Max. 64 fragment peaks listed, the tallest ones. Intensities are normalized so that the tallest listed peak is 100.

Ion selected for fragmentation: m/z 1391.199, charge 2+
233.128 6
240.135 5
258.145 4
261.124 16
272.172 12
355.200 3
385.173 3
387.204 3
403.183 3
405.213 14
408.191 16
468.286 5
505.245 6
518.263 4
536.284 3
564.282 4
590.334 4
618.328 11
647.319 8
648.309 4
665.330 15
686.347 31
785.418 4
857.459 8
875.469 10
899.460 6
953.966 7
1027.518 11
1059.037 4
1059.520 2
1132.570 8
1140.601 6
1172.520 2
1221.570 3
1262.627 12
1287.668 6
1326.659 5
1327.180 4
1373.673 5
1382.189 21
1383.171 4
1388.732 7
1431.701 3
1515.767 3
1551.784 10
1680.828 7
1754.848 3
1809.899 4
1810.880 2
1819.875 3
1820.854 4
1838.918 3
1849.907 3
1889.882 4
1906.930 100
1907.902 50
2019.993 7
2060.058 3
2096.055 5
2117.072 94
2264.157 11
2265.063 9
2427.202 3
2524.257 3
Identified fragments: [(233.128, "PY-CO internal"), (240.135, "b2-H2O"), (258.145, "b2"), (261.124, "PY internal"), (355.200, "b3"), (408.191, "PYF internal"), (505.245, "PYFP internal"), (518.263, "b4"), (618.328, "PYFPI internal"), (647.319, "b5-H2O"), (648.309, "b5-NH3"), (665.330, "b5"), (686.347, "y5"), (785.418, "y6"), (857.459, "b7-H2O"), (875.469, "b7"), (899.460, "y7"), (953.966, "y15^2"), (1027.518, "y8"), (1059.037, "y17^2"), (1132.570, "y18^2"), (1140.601, "y9"), (1262.627, "y20^2"), (1287.668, "y10"), (1326.659, "y21^2"), (1382.189, "parent-H2O^2"), (1388.732, "y11"), (1551.784, "y12"), (1680.828, "y13"), (1754.848, "b14"), (1809.899, "y14"), (1889.882, "y15-NH3"), (1906.930, "y15"), (2019.993, "y16"), (2096.055, "b17"), (2117.072, "y17"), (2264.157, "y18"), (2427.202, "y19"), (2524.257, "y20")]
Best hit: EKPYFPIPEEYTFIQNVPLE[Carbamidomethyl]DR
Conf.: weak
Also possible: EKPYFPIPEEYTFIQNVPLED[Carbamidomethyl]R, very weak
The fragments leave the site open.
Measured neutral mass: 2780.383 Da

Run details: The sample comes from Homo sapiens. Cleaved with trypsin. Run on Q Exactive HF, fragmented with HCD.